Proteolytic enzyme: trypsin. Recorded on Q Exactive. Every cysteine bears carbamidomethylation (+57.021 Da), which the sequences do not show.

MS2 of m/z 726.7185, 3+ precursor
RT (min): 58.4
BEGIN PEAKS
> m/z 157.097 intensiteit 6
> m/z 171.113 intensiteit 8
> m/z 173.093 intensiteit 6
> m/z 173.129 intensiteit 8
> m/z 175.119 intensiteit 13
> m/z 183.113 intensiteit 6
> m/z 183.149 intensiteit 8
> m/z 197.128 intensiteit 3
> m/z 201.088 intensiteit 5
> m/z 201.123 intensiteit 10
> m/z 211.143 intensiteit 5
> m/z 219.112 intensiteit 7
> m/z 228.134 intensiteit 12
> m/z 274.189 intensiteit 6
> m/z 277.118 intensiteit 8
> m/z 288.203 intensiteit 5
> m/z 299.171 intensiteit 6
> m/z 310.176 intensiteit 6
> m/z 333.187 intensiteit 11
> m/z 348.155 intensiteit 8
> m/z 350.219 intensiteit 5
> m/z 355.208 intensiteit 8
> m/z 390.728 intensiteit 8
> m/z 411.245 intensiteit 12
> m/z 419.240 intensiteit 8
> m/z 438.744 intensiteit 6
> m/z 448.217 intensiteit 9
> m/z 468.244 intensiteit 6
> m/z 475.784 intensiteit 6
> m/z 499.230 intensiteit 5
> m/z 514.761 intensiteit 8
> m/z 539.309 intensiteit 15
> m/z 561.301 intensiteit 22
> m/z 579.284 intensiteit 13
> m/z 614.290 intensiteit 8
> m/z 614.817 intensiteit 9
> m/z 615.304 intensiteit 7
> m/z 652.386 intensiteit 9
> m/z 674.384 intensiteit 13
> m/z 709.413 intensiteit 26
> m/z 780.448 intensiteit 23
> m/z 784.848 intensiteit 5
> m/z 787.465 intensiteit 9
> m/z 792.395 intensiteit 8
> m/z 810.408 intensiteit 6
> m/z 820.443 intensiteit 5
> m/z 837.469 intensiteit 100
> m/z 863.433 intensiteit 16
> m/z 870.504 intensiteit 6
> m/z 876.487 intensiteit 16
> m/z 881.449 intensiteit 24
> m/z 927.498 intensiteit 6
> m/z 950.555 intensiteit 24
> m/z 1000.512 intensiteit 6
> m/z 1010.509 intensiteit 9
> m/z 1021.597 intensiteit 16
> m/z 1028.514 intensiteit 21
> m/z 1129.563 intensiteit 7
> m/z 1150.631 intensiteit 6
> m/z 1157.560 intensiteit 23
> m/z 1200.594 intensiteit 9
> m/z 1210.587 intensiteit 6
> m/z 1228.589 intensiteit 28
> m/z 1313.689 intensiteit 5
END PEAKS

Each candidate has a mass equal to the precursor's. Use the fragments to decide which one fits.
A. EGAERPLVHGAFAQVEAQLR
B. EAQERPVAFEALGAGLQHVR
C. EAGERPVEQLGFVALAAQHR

B, EAQERPVAFEALGAGLQHVR.

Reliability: 99%
Peak labels: y1 175.119; y2 274.189; y3 411.245; y4 539.309; y5 652.386; y6 709.413; y6^2 355.208; y7 780.448; y7^2 390.728; y8 837.469; y8^2 419.240; y9 950.555; y9^2 475.784; y10 1021.597; y11 1150.631; b2 201.088; b5 614.290; b7 810.408; b8 881.449; b9 1028.514; b9^2 514.761; b10 1157.560; b10^2 579.284; b11 1228.589; y8-17 820.443; b7-18 792.395; b8-18 863.433; b9-18 1010.509; b11-18 1210.587; a2 173.093; a10 1129.563; VA internal 171.113; PV internal 197.128; AF internal 219.112; FE internal 277.118; GLQ internal 299.171; AFE internal 348.155